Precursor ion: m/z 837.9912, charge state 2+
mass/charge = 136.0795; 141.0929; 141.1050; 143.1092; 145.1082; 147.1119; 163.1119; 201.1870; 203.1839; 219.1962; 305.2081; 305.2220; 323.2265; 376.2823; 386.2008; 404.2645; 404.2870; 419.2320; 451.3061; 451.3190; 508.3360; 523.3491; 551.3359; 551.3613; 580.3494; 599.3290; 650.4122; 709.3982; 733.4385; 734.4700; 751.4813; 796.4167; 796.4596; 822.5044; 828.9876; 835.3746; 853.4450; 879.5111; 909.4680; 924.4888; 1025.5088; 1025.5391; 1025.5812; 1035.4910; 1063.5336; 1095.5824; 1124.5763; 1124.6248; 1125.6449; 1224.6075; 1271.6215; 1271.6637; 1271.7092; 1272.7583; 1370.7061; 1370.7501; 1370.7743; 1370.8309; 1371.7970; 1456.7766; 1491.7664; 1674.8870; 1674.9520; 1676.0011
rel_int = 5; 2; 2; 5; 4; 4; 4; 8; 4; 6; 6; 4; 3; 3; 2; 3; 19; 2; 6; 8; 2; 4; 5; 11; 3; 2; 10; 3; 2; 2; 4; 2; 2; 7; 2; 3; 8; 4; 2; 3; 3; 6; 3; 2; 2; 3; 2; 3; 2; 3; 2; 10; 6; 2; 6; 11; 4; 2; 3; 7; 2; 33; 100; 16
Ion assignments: 451.3190 y1 +K[iTRAQ8plex], 580.3494 y2 +E, 709.3982 y3 +E, 796.4167 y4 +S, 853.4450 y5 +G, 924.4888 y6 +A, 1025.5391 y7 +T, 1124.6248 y8 +V, 1271.6637 y9 +F, 404.2870 b1 +[iTRAQ8plex]-V, 551.3359 b2 +F, 650.4122 b3 +V, 822.5044 b5 +TA, 879.5111 b6 +G, 1095.5824 b8 +SE, 733.4385 b4-18, 376.2823 a1, 523.3491 a2, 828.9876 precursor-18^2, 305.2081 cleaved tag
Suggested sequence: [iTRAQ8plex]-VFVTAGSEEK[iTRAQ8plex] - 0.99
Modifications: an iTRAQ 8-plex tag on the N-terminus and an iTRAQ 8-plex tag on K10; Theoretical neutral mass: 1673.9450 Da; Error: +13.7 ppm; Share of listed intensity explained: 27%; Cleavages seen: 9 of 9; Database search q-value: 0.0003

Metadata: The sample was prepared from Arachis hypogaea. For digestion, trypsin was used. For these measurements the instrument was TripleTOF 5600.